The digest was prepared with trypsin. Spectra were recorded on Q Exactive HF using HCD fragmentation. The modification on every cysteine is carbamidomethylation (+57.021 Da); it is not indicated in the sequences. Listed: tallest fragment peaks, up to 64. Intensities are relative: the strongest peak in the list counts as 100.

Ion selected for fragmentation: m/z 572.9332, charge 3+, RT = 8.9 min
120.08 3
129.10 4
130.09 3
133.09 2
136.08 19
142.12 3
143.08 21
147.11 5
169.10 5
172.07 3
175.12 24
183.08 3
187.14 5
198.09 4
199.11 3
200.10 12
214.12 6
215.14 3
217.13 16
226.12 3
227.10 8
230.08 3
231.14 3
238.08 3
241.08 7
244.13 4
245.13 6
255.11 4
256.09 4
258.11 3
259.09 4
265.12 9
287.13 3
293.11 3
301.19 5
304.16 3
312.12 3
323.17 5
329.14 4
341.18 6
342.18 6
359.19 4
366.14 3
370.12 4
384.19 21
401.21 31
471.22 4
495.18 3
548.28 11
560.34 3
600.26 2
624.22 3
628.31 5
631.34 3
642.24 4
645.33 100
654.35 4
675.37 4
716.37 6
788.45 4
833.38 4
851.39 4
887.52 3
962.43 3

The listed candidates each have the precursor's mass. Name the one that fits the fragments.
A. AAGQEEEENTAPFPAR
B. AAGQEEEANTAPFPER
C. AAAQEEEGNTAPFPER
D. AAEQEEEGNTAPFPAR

Option C, AAAQEEEGNTAPFPER. b and y ions matched in the spectrum: 3 for A, 9 for B, 12 for C and 2 for D.

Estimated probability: 0.99
Fragment matches: 645.33 is y5, 401.21 is y3, 175.12 is y1, 143.08 is b2, 384.19 is y3-NH3, 217.13 is int PF-CO, 200.10 is int AQ, 548.28 is y4, 227.10 is int PE, 241.08 is int EE-H2O, 214.12 is b3, 245.13 is int PF, 342.18 is b4, 716.37 is y6, 628.31 is y5-NH3, 323.17 is y5++, 169.10 is int AP, 329.14 is int AQE, 259.09 is int EE, 471.22 is b5, 304.16 is y2, 172.07 is int GN, 199.11 is int PE-CO, 258.11 is int QE, 287.13 is y2-NH3, 120.08 is imm(F), 600.26 is b6